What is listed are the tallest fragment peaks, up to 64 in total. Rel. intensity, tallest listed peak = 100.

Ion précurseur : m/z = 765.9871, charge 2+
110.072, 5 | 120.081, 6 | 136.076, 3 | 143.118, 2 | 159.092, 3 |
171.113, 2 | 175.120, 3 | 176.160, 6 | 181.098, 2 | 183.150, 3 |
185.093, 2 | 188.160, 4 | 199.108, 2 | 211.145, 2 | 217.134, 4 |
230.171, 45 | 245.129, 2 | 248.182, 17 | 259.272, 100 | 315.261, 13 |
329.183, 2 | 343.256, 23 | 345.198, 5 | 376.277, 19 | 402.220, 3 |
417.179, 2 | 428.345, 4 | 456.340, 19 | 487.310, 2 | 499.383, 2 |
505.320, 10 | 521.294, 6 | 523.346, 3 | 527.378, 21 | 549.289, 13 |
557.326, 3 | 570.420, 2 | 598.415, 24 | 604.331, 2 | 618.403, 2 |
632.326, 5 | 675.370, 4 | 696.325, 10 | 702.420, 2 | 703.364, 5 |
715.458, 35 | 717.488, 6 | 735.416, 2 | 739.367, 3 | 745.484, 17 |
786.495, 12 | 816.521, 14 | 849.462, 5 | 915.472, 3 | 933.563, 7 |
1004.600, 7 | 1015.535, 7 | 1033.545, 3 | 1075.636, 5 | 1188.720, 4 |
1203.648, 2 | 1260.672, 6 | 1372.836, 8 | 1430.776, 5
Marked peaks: 376.277 -> y1+; 505.320 -> y2+; 618.403 -> y3+; 715.458 -> y4+; 786.495 -> y5+; 933.563 -> y6+; 1004.600 -> y7+; 1075.636 -> y8+; 1188.720 -> y9+; 343.256 -> b1+; 456.340 -> b2+; 527.378 -> b3+; 598.415 -> b4+; 745.484 -> b5+; 816.521 -> b6+; 487.310 -> y2-H2O+; 315.261 -> a1+; 428.345 -> a2+; 499.383 -> a3+; 570.420 -> a4+; 717.488 -> a5+; 183.150 -> internal PI-CO; 211.145 -> internal PI; 120.081 -> Imm-F; 230.171 -> intact tag
Peptide: [+229.1629]-LLAAFAPIEK[+229.1629]
Match probability: 99%
Alternative assignments: none found
PTMs: a TMT 6/10/11-plex tag on the N-terminus and a TMT 6/10/11-plex tag on K10
Error: +0.6 ppm
Intensity explained: 54%
Bonds covered: 9 of 9
Protein match: ATP-dependent DNA helicase PcrA (pcrA, O34580)
Protein positions: 729-738
Organism: Bacillus subtilis
Order not shown by the fragments: none
Probable second peptide in the scan: [+229.1629]-DGFM[+15.9949]APFGDSPTVGIGGITM[+15.9949]GGGFGVLSR, 4+, precursor 766.14. Ions: 175.120 -> y1+; 402.220 -> b2+; 549.289 -> b3+; 696.325 -> b4+; 735.416 -> y7+; 849.462 -> y9+

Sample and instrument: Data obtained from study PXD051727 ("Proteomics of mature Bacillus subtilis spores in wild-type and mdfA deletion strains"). The sample was taken from Bacillus subtilis PY79. Recorded for this sample: strain: PY79; material: mature spores; extract: high pH reversed-phase peptide fraction; fraction: 7. Digest: trypsin. Spectra were acquired on Orbitrap Fusion.